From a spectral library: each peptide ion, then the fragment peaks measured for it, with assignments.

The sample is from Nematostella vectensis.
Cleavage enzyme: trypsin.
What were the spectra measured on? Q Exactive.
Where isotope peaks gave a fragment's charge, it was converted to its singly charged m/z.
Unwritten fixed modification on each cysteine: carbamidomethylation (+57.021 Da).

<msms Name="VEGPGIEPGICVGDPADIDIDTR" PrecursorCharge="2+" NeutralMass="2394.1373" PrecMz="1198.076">
<moz>172.108 175.119 212.103 240.170 266.113 268.166 276.166 286.139 297.193 323.134 325.186 341.145 351.203 379.198 391.193 397.209 408.223 426.232 436.218 450.272 454.230 496.276 504.277 508.277 525.304 527.264 535.288 539.231 553.298 565.260 569.256 583.274 619.304 637.326 654.344 664.329 682.340 699.313 721.384 732.387 847.409 949.498 1015.503 1095.514 1130.537 1152.530 1187.552 1208.595 1286.622 1380.645 1429.646 1438.652 1446.650 1559.742 1616.770 1696.795 1713.808 1715.793 1824.842 1825.823 1842.853 2110.012 2167.028 2376.127</moz>
<relInt>2 2 2 3 1 3 21 2 5 5 3 2 3 4 5 8 9 5 9 1 11 2 10 2 8 2 1 1 8 5 2 4 8 2 5 7 17 11 2 13 4 5 66 2 3 4 12 2 7 2 2 5 20 3 4 2 100 4 4 3 18 13 19 10</relInt>
<ann>"" "y(1)" "int. GPG" "" "" "int. PGI" "y(2)" "b(3)" "" "" "int. GPGI" "int. EGPG" "" "" "y(3)" "int. PGIE" "" "" "" "" "" "" "y(4)" "" "a(6)" "int. PGICV" "b(6)-H2O" "" "b(6)" "" "" "" "y(5)" "" "a(7)" "b(7)-H2O" "b(7)" "" "" "y(6)" "y(7)" "b(10)" "y(9)" "" "y(10)" "" "y(11)" "b(12)" "y(12)" "b(14)" "" "" "y(13)" "y(14)" "y(15)" "y(16)-NH3" "y(16)" "" "y(17)-H2O" "y(17)-NH3" "y(17)" "y(20)" "y(21)" ""</ann>
</msms>
ID confidence: secure

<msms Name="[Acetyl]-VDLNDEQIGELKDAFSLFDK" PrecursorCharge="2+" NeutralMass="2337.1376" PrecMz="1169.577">
<moz>201.123 228.134 229.118 230.077 257.112 262.140 342.203 343.161 359.119 370.197 409.208 458.188 484.240 487.178 522.292 570.204 582.238 587.231 599.264 609.324 698.264 711.285 715.288 728.309 756.390 827.428 839.342 856.362 924.441 942.457 961.497 969.451 1070.551 1108.571 1160.576 1183.636 1223.595 1312.680 1330.683 1351.692 1369.699 1482.782 1511.728 1582.762 1592.818 1610.837 1721.872 1739.882 1854.910 1968.959 2064.027 2082.037 2179.066 2192.043 2197.063 2320.125 2338.143</moz>
<relInt>2 1 2 1 4 7 3 4 2 8 10 5 3 3 4 3 2 4 6 8 2 1 4 6 4 8 1 2 1 8 2 7 6 2 3 7 2 3 1 2 28 11 2 2 6 6 4 12 8 6 1 10 1 3 8 7 100</relInt>
<ann>"int. SL" "int. LN" "a(2)" "int. ND" "b(2)" "y(2)" "a(3)" "int. DLN" "int. NDE" "b(3)" "y(3)" "int. DLND" "b(4)" "int. NDEQ" "y(4)" "" "b(5)-NH3" "" "b(5)" "y(5)" "" "b(6)-NH3" "" "b(6)" "y(6)" "y(7)" "b(7)-NH3" "b(7)" "y(8)-H2O" "y(8)" "" "b(8)" "y(9)" "" "precursor-H2O++" "y(10)" "" "y(11)" "" "y(12)-H2O" "y(12)" "y(13)" "b(13)" "b(14)" "y(14)-H2O" "y(14)" "y(15)-H2O" "y(15)" "y(16)" "y(17)" "y(18)-H2O" "y(18)" "y(19)-H2O" "b(19)" "y(19)" "" "precursor"</ann>
</msms>
ID confidence: secure